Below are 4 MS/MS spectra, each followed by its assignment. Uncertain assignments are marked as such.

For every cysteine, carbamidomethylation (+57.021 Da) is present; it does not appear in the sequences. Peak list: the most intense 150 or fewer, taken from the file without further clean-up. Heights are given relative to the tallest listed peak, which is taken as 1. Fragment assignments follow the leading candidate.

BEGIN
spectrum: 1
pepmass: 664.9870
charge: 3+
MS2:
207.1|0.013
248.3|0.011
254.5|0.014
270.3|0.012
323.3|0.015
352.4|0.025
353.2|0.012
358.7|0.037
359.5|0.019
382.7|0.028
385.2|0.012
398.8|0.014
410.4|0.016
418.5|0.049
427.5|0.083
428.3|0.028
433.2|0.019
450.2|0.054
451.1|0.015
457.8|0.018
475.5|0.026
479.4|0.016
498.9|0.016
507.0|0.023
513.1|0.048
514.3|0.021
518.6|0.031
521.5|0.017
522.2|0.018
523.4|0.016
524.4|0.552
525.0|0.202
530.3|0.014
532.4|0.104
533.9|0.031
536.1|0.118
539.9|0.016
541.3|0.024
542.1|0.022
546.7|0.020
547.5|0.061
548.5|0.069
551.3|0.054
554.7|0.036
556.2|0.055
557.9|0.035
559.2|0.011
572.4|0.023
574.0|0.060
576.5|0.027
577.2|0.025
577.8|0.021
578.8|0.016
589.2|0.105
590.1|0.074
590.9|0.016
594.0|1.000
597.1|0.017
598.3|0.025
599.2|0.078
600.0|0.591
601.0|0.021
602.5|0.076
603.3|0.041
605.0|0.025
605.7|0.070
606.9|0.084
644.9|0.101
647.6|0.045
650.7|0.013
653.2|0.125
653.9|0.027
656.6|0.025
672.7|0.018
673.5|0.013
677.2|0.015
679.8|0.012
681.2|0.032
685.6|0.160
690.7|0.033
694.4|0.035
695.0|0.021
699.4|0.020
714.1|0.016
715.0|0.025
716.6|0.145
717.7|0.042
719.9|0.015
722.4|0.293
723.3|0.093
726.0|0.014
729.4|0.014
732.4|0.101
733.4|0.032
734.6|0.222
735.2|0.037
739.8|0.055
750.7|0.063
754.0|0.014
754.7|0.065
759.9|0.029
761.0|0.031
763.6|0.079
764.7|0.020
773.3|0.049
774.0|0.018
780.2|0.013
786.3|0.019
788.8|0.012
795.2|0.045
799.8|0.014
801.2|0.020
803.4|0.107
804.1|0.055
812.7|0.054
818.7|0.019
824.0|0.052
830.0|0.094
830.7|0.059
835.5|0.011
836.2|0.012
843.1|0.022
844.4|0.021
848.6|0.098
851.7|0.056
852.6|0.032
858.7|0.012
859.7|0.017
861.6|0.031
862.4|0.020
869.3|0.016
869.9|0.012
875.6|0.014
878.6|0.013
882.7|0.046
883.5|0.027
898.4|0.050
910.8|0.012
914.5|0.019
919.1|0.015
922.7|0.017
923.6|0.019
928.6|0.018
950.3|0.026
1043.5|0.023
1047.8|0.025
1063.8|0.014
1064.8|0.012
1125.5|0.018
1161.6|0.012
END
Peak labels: 548.5 = y4, 716.6 = y6, 427.5 = y7++, 524.4 = y9++, 734.6 = y12++, 1043.5 = b9, 685.6 = y12-H3PO4++ or y11++, 717.7 = y6 isotope
Potential peptides: {"ASLSS(ph)PRS(ph)PPHPAFLIR": "very low, 30%", "ASLS(ph)SPRS(ph)PPHPAFLIR": "very low, 10%"}
These differ only in where the modification sits.

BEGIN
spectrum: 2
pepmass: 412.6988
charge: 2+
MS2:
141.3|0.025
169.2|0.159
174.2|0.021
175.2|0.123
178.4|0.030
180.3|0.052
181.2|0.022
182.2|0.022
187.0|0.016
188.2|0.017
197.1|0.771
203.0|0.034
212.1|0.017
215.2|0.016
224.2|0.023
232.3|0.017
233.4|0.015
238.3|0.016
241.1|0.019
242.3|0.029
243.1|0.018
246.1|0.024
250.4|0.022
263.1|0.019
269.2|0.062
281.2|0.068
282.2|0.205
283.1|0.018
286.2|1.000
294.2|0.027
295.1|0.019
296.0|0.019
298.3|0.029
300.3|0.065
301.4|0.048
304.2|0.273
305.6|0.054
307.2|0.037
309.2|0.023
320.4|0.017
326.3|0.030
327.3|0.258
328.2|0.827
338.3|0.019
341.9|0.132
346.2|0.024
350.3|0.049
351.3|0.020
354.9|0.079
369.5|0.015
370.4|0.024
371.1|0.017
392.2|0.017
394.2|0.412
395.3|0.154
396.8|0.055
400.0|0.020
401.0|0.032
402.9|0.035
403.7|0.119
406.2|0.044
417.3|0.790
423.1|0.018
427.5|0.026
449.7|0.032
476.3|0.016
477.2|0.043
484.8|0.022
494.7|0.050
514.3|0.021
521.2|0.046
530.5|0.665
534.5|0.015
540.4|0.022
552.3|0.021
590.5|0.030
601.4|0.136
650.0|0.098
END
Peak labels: nothing assigned
Potential peptides: not identified

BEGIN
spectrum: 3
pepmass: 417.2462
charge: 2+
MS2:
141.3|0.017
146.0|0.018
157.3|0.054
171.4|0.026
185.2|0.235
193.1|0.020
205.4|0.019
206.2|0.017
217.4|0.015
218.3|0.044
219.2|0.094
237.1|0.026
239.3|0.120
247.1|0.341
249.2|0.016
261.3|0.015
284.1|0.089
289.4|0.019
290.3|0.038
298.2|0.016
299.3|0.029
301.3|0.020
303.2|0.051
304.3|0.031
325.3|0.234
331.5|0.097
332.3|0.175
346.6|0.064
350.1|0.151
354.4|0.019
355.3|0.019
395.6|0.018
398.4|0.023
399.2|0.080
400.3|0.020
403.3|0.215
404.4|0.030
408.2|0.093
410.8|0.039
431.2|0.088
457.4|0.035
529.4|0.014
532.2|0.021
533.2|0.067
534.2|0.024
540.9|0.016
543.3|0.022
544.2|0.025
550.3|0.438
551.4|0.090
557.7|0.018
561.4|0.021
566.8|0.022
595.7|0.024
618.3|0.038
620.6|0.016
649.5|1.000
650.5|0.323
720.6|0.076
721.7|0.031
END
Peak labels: 290.3 = y2, 403.3 = y3, 550.3 = y4, 649.5 = y5, 325.3 = y5++, 720.6 = y6, 185.2 = b2, 284.1 = b3, 431.2 = b4, 408.2 = parent-H2O++, 404.4 = y3 isotope, 551.4 = y4 isotope, 650.5 = y5 isotope, 721.7 = y6 isotope
Potential peptides: {"LAVFIDR": "fairly high, 85%"}
Share of listed intensity explained: 59%; Bonds covered: 5 of 6; Stretches of unproven order: D6-R7

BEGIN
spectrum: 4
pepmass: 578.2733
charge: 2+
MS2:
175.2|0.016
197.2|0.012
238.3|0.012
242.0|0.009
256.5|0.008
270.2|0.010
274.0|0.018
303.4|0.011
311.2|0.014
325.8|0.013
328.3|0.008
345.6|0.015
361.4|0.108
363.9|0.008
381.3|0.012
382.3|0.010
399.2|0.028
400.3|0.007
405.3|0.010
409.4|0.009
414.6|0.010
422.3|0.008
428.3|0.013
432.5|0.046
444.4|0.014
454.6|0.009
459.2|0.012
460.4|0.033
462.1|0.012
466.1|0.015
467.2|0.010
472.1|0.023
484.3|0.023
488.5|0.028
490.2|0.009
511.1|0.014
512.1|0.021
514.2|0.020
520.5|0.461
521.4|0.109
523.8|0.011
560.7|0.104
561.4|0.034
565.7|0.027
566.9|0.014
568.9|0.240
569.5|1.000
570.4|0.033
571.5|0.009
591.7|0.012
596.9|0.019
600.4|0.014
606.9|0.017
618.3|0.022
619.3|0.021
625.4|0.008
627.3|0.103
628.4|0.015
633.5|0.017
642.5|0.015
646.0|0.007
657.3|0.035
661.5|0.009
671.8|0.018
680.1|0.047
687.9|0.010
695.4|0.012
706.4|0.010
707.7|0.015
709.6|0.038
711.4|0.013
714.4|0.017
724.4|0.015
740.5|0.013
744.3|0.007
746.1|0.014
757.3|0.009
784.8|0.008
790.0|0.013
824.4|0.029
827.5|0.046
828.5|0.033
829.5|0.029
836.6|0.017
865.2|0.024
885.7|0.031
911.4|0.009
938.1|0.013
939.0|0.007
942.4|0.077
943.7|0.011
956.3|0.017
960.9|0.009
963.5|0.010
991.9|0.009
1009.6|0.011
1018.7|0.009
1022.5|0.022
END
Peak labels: 361.4 = y3, 460.4 = y4, 627.3 = y5, 827.5 = y7, 399.2 = b4-NH3, 569.5 = parent-H2O++, 400.3 = b4-NH3 isotope, 628.4 = y5 isotope
Potential peptides: {"QAESLS(ph)VSVR": "high, 98%"}
Share of listed intensity explained: 36%; Bonds covered: 4 of 9; Stretches of unproven order: Q1-E3, S4-L5, S8-R10

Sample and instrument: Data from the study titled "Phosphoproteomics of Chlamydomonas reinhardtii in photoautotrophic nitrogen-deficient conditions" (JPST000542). Digestion protease: trypsin. Instrument | LTQ Orbitrap. Expect fragment mass errors of up to 0.5 m/z.